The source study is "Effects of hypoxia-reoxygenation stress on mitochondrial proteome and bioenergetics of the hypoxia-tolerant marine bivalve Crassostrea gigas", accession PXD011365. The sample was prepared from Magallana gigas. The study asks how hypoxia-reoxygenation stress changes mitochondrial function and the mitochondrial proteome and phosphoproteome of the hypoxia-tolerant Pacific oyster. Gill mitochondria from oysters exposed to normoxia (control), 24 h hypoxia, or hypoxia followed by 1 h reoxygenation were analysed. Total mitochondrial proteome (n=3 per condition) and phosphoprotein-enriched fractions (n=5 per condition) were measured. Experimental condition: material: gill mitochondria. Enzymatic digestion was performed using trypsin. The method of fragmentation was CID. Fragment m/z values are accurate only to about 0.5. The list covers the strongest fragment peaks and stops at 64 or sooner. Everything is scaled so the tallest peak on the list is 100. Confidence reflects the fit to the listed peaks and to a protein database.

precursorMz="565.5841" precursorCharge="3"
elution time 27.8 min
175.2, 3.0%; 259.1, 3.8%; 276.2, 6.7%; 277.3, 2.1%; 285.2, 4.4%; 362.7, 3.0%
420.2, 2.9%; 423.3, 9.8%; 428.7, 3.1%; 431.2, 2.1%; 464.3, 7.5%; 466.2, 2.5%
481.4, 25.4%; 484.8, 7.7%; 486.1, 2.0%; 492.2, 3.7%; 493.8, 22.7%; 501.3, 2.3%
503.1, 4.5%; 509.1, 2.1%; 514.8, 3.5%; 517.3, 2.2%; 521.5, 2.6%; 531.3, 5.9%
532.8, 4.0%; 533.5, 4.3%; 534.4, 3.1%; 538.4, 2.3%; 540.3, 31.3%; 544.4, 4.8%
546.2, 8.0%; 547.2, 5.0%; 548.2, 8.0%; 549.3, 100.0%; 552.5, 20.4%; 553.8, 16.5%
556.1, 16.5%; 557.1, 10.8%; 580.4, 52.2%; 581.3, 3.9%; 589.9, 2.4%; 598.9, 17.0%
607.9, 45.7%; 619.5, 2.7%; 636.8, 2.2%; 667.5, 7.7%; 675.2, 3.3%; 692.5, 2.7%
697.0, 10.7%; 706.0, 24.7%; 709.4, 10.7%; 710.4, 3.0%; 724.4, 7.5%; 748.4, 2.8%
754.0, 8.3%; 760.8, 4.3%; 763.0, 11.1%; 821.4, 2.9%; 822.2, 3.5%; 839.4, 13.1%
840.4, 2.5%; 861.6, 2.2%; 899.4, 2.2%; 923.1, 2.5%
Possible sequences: {"VANPVVEM(ox)DGDEM(ox)TR": 0.99}
Modifications: oxidation on M8 and oxidation on M13
Theoretical neutral mass: 1693.7287 Da
Precursor mass error: +1.0 ppm
Explained intensity: 67%
Neutral mass: 1693.730 Da
Order taken from the database: V1-A2, P4-V5
Marked peaks:
549.3,y9-H2O 2+
580.4,b6
607.9,y10 2+
481.4,b5
706.0,y12 2+
493.8,y8 2+
552.5,y4
598.9,y10-H2O 2+
839.4,y7
763.0,y13 2+
709.4,b7
697.0,y12-H2O 2+
423.3,y3
754.0,y13-H2O 2+
667.5,y5
464.3,b5-NH3
724.4,y6
276.2,y2
285.2,b3
581.3,b6 13C
175.2,y1
840.4,y7 13C